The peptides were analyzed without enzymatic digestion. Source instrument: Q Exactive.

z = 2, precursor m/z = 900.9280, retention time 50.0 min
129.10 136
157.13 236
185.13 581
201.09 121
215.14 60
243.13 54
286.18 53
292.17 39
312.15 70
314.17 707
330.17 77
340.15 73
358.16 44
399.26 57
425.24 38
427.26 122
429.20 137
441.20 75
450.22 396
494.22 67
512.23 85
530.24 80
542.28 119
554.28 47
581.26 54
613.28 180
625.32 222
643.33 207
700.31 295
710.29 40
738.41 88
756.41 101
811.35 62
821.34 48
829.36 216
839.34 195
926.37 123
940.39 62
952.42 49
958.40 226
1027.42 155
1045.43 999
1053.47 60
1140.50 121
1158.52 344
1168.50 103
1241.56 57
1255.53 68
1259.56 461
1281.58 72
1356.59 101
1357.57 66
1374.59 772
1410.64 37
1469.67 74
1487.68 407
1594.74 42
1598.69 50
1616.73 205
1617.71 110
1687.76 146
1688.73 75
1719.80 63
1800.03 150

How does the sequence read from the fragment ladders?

The precursor sits at m/z 900.9280 with charge 2+, so the neutral mass is 1799.841 Da.

Series: y; read from: C-terminus; start: water plus a proton (19.018):
y? 450.22: +431.20 = a gap, not read here
y? 613.28: +163.06 = Y
y? 700.31: +87.03 = S
y? 829.36: +129.05 = E
y? 958.40: +129.04 = E
y? 1045.43: +87.03 = S
y? 1158.52: +113.09 = L/I
y? 1259.56: +101.04 = T
y? 1374.59: +115.03 = D
y? 1487.68: +113.09 = L/I
y? 1616.73: +129.05 = E
y? 1687.76: +71.03 = A
From the last y ion to the whole peptide (MH+): 113.09 = L/I

Here is the b series, read from the N-terminus and starting from a proton (1.007):
b2 185.13: +184.12 = possibly A + L/I
b3 314.17: +129.04 = E
b4 427.26: +113.09 = L/I
b5 542.28: +115.02 = D
b6 643.33: +101.05 = T
b7 756.41: +113.08 = L/I
b? 1594.74: +838.33 = a gap, not read here
Last b ion to MH+ minus water: 188.10 = possibly S + T

Across the two ladders, b 1594.74 to the complement of y 450.22: 243.10 = possibly D + K, or D + Q, or E + N, or G + W

That gives LAELDTLSEESY(243.10 Da)(188.10 Da); these steps do not settle the rest. I and L are not distinguished.

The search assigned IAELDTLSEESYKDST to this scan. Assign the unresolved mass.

KD accounts for the 243.10 gap (calc. 243.122).
ST accounts for the 188.10 gap (calc. 188.080).
Whole peptide: calculated 1799.831 Da, measured 1799.841.

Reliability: near certain
Matched peaks:
450.22 y4
613.28 y5 +Y
700.31 y6 +S
829.36 y7 +E
958.40 y8 +E
1045.43 y9 +S
1158.52 y10 +L
1259.56 y11 +T
1374.59 y12 +D
1487.68 y13 +L
1616.73 y14 +E
1687.76 y15 +A
185.13 b2 +IA
314.17 b3 +E
427.26 b4 +L
542.28 b5 +D
643.33 b6 +T
756.41 b7 +L
1594.74 b14
811.35 y7-H2O
940.39 y8-H2O
1027.42 y9-H2O
1140.50 y10-H2O
1241.56 y11-H2O
1356.59 y12-H2O
1357.57 y12-NH3
1469.67 y13-H2O
1598.69 y14-H2O
625.32 b6-H2O
738.41 b7-H2O
157.13 a2
286.18 a3
399.26 a4
201.09 AE internal
215.14 TL internal
243.13 EL internal
292.17 YK internal
312.15 LDT-H2O internal
330.17 LDT internal
340.15 ELD-H2O internal
358.16 ELD internal
429.20 AELD internal
494.22 SYKD internal